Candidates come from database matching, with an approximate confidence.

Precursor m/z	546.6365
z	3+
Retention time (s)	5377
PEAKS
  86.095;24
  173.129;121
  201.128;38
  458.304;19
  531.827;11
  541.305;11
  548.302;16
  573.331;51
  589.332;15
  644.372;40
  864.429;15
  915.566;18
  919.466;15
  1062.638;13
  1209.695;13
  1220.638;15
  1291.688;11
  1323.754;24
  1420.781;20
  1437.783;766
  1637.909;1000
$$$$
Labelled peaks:
86.095,Imm-L/I
173.129,a(2)
201.128,b(2)
531.827,y(9)++
915.566,y(8)
919.466,b(8)-H2O
1062.638,y(9)
1209.695,y(10)
1323.754,y(11)
1420.781,b(12)
1437.783,y(12)
1637.909,precursor
Likeliest peptide: SLNNFFTIRDVLAK
Reliability: 0.90
Alternatives: none in contention
Modifications: none
Elemental formula: C75H120N20O21
Calculated monoisotopic mass: 1636.8937 Da
Mass error: -3.7 ppm
Matched intensity: 91%
Backbone bonds with an ion: 6 of 13

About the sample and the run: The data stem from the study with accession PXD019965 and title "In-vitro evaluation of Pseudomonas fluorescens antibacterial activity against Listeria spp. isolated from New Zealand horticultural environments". The sample was sourced from Pseudomonas fluorescens. Experimental condition: material: cells; medium: BHI broth; time: 24 h growth; extract: whole-cell lysate, tryptic digest. Digestion: trypsin. The experiment used TripleTOF 6600 as its mass spectrometer.